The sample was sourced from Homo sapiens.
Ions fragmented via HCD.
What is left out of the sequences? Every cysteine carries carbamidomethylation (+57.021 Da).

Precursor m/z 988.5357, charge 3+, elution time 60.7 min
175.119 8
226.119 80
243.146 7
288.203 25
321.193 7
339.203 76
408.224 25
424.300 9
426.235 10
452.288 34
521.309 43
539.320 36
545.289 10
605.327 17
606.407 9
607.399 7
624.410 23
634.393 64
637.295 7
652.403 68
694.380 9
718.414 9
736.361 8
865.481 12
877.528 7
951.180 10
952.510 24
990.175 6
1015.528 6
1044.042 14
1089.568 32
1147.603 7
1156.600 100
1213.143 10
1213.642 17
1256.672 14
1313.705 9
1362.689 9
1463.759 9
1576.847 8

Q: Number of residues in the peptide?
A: 27 residues long.

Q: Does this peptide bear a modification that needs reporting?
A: Negative.

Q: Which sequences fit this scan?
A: LPQLSLPQGPEQVLTSSVHSFLSTELR
Confidence in the match: almost certain
Next best: none found

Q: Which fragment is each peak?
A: 1156.600 y21^2+ | 226.119 int. PQ | 339.203 b3 | 652.403 b6 | 634.393 b6-H2O | 521.309 b5-H2O | 539.320 b5 | 452.288 b4 | 1089.568 y9 | 288.203 y2 | 952.510 y8 | 624.410 a6 | 1213.642 y22^2+ isotope | 605.327 y5 | 1256.672 y23^2+ | 1044.042 y19^2+ | 865.481 y7 | 426.235 int. PQLS | 1213.143 y22^2+ | 545.289 y9^2+ | 1362.689 y12 | 718.414 y6 | 1463.759 y13 | 175.119 y1 | 1576.847 y14 | 637.295 int. PQGPEQ | 1147.603 y21-H2O^2+ | 321.193 b3-H2O | 1015.528 y18^2+

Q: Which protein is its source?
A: KN motif and ankyrin repeat domain-containing protein 4 (KANK4, Q5T7N3), residues 474 to 500.

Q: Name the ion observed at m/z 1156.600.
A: m/z: 1156.600 | Ion: y21^2+ | Description: the last 21 residues (PQGPEQVLTSSVHSFLSTELR), charge 2+